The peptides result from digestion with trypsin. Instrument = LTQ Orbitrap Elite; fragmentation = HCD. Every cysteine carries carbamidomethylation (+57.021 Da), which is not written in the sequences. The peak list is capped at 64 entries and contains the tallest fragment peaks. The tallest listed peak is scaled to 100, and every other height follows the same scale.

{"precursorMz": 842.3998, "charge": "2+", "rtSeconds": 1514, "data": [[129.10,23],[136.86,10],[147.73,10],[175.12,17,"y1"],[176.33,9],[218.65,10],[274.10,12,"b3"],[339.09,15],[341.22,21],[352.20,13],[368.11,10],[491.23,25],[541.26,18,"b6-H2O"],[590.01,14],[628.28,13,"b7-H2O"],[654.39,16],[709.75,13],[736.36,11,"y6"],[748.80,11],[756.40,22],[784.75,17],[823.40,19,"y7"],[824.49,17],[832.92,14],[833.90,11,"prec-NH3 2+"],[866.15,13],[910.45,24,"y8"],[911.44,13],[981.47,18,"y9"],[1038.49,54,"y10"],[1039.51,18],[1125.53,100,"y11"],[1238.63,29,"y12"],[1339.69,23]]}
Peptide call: GDTATLSGASSGFTQQR
How sure: 0.99
PTMs: none; Formula: C68H110N22O28; Calculated monoisotopic mass: 1682.7860 Da; Precursor mass error: -0.6 ppm; Matched intensity: 49%; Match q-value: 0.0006; Stretches of unproven order: G1-T3, A4-T5, G12-Q16